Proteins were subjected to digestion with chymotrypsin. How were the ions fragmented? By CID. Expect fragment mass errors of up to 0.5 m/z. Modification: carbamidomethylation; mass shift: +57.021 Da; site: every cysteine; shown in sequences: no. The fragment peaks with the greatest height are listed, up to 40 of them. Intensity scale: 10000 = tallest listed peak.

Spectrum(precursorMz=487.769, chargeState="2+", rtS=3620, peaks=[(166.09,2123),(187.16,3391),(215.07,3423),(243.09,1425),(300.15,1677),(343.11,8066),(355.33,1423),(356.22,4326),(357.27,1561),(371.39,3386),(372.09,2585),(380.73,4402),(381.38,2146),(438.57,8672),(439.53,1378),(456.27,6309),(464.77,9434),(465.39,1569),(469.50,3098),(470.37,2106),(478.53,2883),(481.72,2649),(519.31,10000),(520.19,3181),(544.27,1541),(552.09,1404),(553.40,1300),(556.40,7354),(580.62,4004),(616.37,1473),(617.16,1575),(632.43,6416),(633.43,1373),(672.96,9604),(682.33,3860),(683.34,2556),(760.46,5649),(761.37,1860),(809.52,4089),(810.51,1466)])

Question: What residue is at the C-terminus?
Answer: Phenylalanine (F).

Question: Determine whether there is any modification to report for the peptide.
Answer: None.

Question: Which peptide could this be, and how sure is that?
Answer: DVQIPKGAF
Confidence in the match: almost certain, 99%

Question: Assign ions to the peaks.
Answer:
m/z 166.09: y1
m/z 187.16: a2
m/z 215.07: b2
m/z 343.11: b3
m/z 380.73: y7^2+
m/z 456.27: b4
m/z 519.31: y5
m/z 520.19: y5 13C
m/z 553.40: b5
m/z 632.43: y6
m/z 633.43: y6 13C
m/z 760.46: y7
m/z 761.37: y7 13C
m/z 809.52: b8
m/z 810.51: b8 13C

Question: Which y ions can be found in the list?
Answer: y1, y5, y6 and y7.